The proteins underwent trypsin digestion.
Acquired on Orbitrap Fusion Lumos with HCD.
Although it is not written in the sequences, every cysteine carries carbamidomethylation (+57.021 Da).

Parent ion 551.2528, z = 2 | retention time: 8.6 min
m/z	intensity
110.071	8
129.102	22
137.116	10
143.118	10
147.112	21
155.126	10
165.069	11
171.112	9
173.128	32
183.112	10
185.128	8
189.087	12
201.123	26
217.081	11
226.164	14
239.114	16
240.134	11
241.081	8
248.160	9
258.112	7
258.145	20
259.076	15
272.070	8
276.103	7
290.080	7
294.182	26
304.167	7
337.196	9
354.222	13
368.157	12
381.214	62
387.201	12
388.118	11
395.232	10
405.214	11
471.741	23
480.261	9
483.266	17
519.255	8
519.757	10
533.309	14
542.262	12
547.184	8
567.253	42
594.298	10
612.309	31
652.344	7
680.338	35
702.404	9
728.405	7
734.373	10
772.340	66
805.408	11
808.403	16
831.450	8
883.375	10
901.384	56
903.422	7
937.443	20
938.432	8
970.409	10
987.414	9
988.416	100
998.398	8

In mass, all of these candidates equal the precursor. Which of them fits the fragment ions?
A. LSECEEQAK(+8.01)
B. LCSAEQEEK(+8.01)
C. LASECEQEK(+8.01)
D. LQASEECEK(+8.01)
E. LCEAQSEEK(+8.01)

Choice A, LSECEEQAK(+8.01). Matched fragment ions of the b and y series: 9 for A, 2 for B, 3 for C, 2 for D and 2 for E.

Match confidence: 99%
Matched peaks: 155.126: y1 | 226.164: y2 | 354.222: y3 | 483.266: y4 | 612.309: y5 | 772.340: y6 | 901.384: y7 | 988.416: y8 | 201.123: b2 | 137.116: y1-H2O | 337.196: y3-NH3 | 594.298: y5-H2O | 883.375: y7-H2O | 970.409: y8-H2O | 183.112: b2-H2O | 173.128: a2 | 547.184: internal-CEEQ